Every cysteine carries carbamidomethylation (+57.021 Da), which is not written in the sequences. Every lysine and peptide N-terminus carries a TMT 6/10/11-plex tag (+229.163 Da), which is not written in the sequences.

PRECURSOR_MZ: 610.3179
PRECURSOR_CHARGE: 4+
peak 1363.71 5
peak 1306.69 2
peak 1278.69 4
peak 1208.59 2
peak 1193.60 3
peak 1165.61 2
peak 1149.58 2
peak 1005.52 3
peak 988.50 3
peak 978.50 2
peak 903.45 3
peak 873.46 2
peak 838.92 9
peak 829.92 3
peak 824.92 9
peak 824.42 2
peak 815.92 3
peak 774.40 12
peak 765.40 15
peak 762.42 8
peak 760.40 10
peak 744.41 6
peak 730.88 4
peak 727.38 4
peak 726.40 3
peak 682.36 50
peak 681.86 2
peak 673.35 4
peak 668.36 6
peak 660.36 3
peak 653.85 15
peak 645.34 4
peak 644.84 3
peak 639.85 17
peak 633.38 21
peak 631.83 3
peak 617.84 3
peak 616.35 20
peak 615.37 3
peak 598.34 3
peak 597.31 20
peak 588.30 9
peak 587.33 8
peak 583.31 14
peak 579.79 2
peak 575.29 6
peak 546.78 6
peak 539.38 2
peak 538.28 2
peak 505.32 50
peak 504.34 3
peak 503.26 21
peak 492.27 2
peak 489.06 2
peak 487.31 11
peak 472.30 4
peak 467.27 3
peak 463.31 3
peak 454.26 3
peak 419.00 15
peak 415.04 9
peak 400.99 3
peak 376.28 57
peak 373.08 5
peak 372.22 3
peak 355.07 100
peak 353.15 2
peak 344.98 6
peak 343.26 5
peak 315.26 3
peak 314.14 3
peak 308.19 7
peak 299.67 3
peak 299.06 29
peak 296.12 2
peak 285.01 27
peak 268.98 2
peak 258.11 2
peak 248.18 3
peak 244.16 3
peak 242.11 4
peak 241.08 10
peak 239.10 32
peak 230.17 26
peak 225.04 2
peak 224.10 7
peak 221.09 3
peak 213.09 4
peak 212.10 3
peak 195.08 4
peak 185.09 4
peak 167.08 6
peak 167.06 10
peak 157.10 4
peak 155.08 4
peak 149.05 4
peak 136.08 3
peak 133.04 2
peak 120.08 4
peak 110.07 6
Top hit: LEDRFN[+0.9840]STLGPSEEQEK [99%]
Elemental formula: C99[13C]8H170N24[15N]2O38; Explained intensity: 54%; Bonds covered: 15 of 16; Source protein: EMILIN-1 (Emilin1, Q99K41); Position in protein: 411-427; Organism: Mus musculus; Residues the ladder does not order: F5-N6
Fragment matches: 120.08 (immonium F), 155.08 (internal GP), 157.10 (internal PS-CO), 167.08 (internal PS-H2O), 185.09 (internal PS), 224.10 (internal GPS-H2O), 230.17 (whole tag), 242.11 (internal GPS), 244.16 (y2-H2O++), 258.11 (internal EQ), 296.12 (internal PSE-H2O), 308.19 (y3-H2O++), 314.14 (internal PSE), 315.26 (a1), 343.26 (b1), 372.22 (b4++), 376.28 (y1), 472.30 (b2), 487.31 (y2-H2O), 503.26 (b6++), 505.32 (y2), 538.28 (y7++), 546.78 (b7++), 587.33 (b3), 588.30 (b8-H2O++), 597.31 (b8++), 615.37 (y3-H2O), 616.35 (y3-NH3), 633.38 (y3), 644.84 (b9-H2O++), 653.85 (b9++), 673.35 (b10-H2O++), 682.36 (b10++), 726.40 (b4-NH3), 730.88 (b11++), 744.41 (y4-H2O), 762.42 (y4), 765.40 (b12-H2O++), 774.40 (b12++), 829.92 (b13-H2O++), 838.92 (b13++), 903.45 (b14++), 978.50 (y6), 988.50 (b6-NH3), 1005.52 (b6), 1165.61 (a8), 1193.60 (b8), 1278.69 (a9), 1306.69 (b9), 1363.71 (b10)

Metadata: Material from Mus musculus was analysed. Islet proteins digested, TMT labeled, sequential TiO2 enrichment of phosphopeptides and formerly sialylated N-linked glycopeptides; LC-MS/MS on Orbitrap Fusion Lumos and Q Exactive HF. Conditions of this sample: strain: C57BL/6J; material: pancreatic islets.